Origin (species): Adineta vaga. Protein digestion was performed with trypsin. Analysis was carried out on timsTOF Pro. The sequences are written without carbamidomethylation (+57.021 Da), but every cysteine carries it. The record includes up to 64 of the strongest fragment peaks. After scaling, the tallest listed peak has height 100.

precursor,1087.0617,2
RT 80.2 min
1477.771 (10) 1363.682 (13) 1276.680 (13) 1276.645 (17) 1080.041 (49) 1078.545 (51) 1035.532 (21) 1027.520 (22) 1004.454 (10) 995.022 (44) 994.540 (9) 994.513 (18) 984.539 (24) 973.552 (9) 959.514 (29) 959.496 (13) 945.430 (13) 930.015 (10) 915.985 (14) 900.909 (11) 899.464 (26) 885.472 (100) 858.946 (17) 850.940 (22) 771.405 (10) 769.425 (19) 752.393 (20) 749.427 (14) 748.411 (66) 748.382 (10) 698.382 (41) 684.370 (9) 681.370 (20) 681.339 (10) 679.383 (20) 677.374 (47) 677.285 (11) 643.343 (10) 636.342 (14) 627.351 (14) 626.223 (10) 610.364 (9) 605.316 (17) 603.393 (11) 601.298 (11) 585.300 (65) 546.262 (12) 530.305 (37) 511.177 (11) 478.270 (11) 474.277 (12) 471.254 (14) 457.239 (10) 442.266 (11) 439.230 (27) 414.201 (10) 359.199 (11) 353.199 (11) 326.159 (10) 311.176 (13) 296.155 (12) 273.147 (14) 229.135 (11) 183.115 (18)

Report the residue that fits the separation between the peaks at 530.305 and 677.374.
Gap 147.069: phenylalanine (F), residue mass 147.068.

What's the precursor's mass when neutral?
The expression (m/z − 1.00728) × 2 evaluates to 2172.109 Da.

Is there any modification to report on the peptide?
The answer is no.

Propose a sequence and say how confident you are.
  NAASLQIAEQYVHAFGNLAR - confident

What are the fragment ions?
439.230 = b5-H2O+ | 442.266 = SLQI internal | 457.239 = b5+ | 530.305 = y5+ | 585.300 = b6+ | 677.374 = y6+ | 698.382 = b7+ | 748.411 = y7+ | 752.393 = b8-NH3+ | 769.425 = b8+ | 858.946 = y15++ | 885.472 = y8+ | 984.539 = y9+ | 994.513 = y18++ | 1078.545 = precursor-NH3++

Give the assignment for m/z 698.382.
The peak at m/z 698.382 is assigned to b7+, which represents the first 7 residues (NAASLQI), charge 1+.